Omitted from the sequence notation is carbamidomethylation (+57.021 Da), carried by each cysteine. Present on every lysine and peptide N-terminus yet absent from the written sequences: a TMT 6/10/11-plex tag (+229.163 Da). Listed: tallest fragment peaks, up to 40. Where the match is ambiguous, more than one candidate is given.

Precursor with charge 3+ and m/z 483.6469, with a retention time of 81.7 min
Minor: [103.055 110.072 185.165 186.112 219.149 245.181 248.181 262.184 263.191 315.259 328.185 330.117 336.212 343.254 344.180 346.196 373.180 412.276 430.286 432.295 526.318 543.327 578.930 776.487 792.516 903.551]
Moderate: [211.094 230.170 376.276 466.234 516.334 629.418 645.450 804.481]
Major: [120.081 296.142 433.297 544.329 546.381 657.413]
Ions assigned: 120.081: imm. F, 230.170: intact tag, 315.259: a1, 343.254: b1, 376.276: y1, 412.276: b2-H2O, 430.286: b2, 433.297: y2, 516.334: a3, 526.318: b3-H2O, 544.329: b3, 546.381: y3, 629.418: a4, 645.450: y4, 657.413: b4, 776.487: a5, 792.516: y5, 804.481: b5, 903.551: b6
Possible identities: {"LSNIFVIGK": "firm, 99%"}
Formula: C63[13C]8H119N13[15N]2O16; Matched intensity: 79%; Backbone bonds with an ion: 8 of 8; Residues whose order the peaks leave open: none

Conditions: Sample species: Mus musculus. Sample conditions: material: CD4+ T cell blasts; extract: streptavidin affinity purification; mixed: p110δ-AviTag vs control pull-down, unstimulated vs TCR-stimulated. For digestion, trypsin was used. Fragmentation by HCD; spectra measured on Q Exactive Plus.